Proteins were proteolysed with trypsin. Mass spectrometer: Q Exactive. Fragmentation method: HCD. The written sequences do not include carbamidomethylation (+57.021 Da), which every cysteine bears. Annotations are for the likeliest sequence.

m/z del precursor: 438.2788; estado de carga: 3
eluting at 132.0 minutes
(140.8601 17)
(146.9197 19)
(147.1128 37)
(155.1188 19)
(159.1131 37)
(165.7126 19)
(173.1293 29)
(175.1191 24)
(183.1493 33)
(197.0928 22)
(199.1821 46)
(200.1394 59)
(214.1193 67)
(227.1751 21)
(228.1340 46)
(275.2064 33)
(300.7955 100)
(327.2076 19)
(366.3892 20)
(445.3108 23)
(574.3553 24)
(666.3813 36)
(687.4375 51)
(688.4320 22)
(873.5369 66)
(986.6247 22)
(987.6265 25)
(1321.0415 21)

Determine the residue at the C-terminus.
Lysine, K.

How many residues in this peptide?
The peptide is 12 residues long.

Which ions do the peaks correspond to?
214.1193 b(2), 873.5369 y(8), 687.4375 y(6), 147.1128 y(1), 275.2064 y(2), 987.6265 y(9) 13C, 574.3553 y(5), 445.3108 y(4), 986.6247 y(9), 197.0928 b(2)-NH3, 327.2076 b(3)

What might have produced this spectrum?
VNLLSVLEAVKK, 99%